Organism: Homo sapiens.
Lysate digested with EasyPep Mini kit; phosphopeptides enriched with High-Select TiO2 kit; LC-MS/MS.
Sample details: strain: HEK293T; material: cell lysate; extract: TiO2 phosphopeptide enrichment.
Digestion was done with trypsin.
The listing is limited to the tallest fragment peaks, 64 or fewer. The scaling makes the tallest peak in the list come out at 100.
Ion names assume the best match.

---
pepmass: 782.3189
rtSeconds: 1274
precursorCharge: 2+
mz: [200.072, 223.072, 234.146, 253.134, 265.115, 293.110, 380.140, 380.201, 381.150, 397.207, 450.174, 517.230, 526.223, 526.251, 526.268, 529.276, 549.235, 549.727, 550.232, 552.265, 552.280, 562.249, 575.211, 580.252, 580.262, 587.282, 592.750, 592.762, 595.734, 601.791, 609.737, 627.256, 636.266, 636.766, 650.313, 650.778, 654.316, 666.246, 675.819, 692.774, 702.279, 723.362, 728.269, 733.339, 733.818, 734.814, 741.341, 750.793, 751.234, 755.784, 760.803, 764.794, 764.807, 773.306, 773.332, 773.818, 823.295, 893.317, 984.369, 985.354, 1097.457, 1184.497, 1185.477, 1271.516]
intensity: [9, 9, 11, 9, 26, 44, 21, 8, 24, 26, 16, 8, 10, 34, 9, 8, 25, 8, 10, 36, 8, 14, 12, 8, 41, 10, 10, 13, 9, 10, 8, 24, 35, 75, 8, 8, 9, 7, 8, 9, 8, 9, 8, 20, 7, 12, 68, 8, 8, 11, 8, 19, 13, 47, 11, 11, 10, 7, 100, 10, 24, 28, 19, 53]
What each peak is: 234.146 = y2, 265.115 = a2, 293.110 = b2, 380.140 = b3, 397.207 = y3, 526.251 = y4, 549.235 = y8^2, 552.265 = a5, 562.249 = b5-H2O, 580.262 = b5, 592.750 = y9^2, 627.256 = y10-H2O^2, 636.266 = y10^2, 654.316 = y5, 733.339 = precursor-H3PO4^2, 741.341 = y6, 773.306 = precursor-H2O^2, 823.295 = b6, 984.369 = y7, 1097.457 = y8, 1184.497 = y9, 1271.516 = y10
Top candidate: YESSLY(+79.97)SQEYSK - 99%
Modified residues: phosphorylation on Y6 | Molecular formula: C66H95N14O28P | Monoisotopic mass: 1562.6178 Da | Cleavages seen: 9 of 11 | Species: Homo sapiens | Measured neutral mass: 1562.623 Da | Residues whose order the peaks leave open: Y1-E2, S11-K12